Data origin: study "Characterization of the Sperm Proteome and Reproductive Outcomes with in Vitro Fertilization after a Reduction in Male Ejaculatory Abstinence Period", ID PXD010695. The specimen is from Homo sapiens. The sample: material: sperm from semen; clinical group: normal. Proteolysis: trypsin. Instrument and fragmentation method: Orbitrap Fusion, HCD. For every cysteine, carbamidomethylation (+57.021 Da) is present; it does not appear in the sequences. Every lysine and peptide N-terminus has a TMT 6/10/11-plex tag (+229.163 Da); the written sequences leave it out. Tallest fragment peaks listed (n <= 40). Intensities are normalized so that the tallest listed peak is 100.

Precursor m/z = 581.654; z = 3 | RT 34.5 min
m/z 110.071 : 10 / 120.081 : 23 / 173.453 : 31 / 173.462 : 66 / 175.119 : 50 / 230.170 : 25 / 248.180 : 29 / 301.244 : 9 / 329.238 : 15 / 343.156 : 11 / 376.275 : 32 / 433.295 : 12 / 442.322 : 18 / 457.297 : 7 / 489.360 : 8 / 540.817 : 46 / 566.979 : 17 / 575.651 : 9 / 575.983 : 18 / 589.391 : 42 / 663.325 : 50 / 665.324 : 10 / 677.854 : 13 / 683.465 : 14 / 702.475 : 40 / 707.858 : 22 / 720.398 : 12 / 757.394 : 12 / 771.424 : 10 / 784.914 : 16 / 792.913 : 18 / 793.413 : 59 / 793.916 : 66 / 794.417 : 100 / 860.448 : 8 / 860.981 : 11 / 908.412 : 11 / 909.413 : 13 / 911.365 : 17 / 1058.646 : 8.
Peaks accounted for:
175.119  y_1 +R
663.325  y_6
707.858  y_13^2+
329.238  b_1 +V
442.322  b_2 +L
589.391  b_3 +F
702.475  b_4 +L
911.365  y_9-NH3
301.244  a_1
575.651  parent-H2O^3+
120.081  immonium F
230.170  whole tag
Sequence: VLFLLGADGGCITR and a sodium ion in place of a proton (+21.982 Da), position not fixed by the fragments
Estimated confidence: 0.40
Lower-ranked matches: -
Observed mass: 1741.940 Da